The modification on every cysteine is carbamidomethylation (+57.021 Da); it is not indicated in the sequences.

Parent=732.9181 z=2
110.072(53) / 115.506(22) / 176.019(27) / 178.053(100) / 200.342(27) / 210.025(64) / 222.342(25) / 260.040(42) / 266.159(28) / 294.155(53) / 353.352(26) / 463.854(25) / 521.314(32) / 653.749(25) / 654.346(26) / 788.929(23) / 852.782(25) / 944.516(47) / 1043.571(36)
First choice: VGHKVLEDGQKVR (confidence 90%)
Modified residues: none | Calculated monoisotopic mass: 1463.8209 Da | Error: +0.5 ppm | Intensity explained: 35% | Order not shown by the fragments: V1-H3, L6-R13
Marked peaks:
ion	m/z
b3+	294.155
imm. H	110.072
y8+	944.516
y9+	1043.571
b5+	521.314
a3+	266.159

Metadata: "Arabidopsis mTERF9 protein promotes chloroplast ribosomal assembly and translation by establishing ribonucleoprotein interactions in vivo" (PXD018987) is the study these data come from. Sample organism: Arabidopsis thaliana. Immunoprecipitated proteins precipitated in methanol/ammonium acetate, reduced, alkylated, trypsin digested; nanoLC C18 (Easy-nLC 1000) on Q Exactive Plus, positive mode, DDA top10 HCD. Digestion: trypsin.